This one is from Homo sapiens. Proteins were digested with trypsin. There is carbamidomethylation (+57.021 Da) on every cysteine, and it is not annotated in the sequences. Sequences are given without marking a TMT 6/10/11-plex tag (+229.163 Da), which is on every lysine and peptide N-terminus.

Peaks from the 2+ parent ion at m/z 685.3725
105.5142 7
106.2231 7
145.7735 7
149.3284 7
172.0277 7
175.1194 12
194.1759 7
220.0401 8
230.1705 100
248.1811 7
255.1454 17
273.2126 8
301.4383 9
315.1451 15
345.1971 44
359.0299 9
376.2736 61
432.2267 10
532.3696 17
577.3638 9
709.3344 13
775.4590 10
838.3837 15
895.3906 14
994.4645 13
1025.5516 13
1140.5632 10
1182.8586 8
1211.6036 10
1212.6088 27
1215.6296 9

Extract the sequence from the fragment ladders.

Precursor: m/z 685.3725; charge: 2+; neutral mass: 1368.730 Da.

y ions read from the C-terminal end; the starting point is water plus a proton (19.018):
y1 376.2736: +357.2558 = K(+229.16)
y(n) 532.3696: +156.0960 = possibly R, or G + V
y(n) 775.4590: +243.0894 = possibly D + Q, or E + N, or G + W
y(n) 1025.5516: +250.0926 = possibly S + Y
Spacing between the final y ion and MH+: 344.19 = D with the terminal +229.16

Reading the b ions from the N-terminus, with a proton (1.007) as the start:
b1 345.1971: +344.1898 = D with the terminal +229.16
b2 432.2267: +87.0296 = S
b4 709.3344: +277.1077 = possibly N + Y
b5 838.3837: +129.0493 = E
b6 895.3906: +57.0069 = G
b7 994.4645: +99.0739 = V
Last b -> MH+ - H2O (whole peptide): 357.26 = K(+229.16)

b 432.2267 plus y 775.4590 differs from the neutral mass plus two protons by 163.06 = Y
b 709.3344 plus y 775.4590 differs from the neutral mass plus two protons by 114.05 = N

The matched sequence, DSYNEGVK, has a theoretical mass of 1368.729 Da.

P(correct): 0.99
Fragment matches: 230.1705 cleaved tag, 345.1971 b1, 376.2736 y1, 432.2267 b2, 532.3696 y3, 709.3344 b4, 775.4590 y5, 838.3837 b5, 895.3906 b6, 994.4645 b7, 1025.5516 y7